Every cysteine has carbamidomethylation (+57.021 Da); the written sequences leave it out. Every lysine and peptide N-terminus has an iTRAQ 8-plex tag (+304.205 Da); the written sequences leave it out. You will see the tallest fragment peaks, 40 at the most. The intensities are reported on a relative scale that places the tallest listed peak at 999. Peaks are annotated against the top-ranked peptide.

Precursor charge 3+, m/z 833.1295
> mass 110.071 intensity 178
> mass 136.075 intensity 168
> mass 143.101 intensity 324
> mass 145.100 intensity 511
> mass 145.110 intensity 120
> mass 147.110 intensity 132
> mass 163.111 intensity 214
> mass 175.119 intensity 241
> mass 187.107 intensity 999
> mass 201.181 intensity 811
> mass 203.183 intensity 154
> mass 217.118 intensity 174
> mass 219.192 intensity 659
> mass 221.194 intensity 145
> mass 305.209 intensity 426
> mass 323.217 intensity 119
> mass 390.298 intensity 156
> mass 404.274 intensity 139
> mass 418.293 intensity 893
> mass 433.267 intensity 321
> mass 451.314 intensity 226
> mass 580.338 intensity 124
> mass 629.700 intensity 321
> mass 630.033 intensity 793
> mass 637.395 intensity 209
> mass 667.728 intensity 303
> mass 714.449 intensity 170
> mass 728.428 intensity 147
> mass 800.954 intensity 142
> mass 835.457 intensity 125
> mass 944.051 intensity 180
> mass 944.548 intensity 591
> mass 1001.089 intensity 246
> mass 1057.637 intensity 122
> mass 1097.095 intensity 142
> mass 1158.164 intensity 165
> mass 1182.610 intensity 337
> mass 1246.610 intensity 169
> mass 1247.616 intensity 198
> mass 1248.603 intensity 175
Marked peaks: 451.314 -> y1, 637.395 -> y2, 433.267 -> b1, 580.338 -> b2, 136.075 -> immonium Y
Possible peptides:
* QFYVNVEKEDWK: 90%
Modified residues: only the fixed ones | Monoisotopic mass: 2496.3781 Da | Intensity explained: 9% | Backbone bonds with an ion: 4 of 11 | Neutral mass: 2496.367 Da | Order not fixed by the main ion series: Y3-D10

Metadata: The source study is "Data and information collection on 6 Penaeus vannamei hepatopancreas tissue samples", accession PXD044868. This sample is of Penaeus vannamei origin. Conditions of this sample: material: hepatopancreas; treatment: white spot syndrome virus infection; time: 12 h post infection. Proteins were subjected to digestion with trypsin. Instrument for these spectra: Q Exactive HF.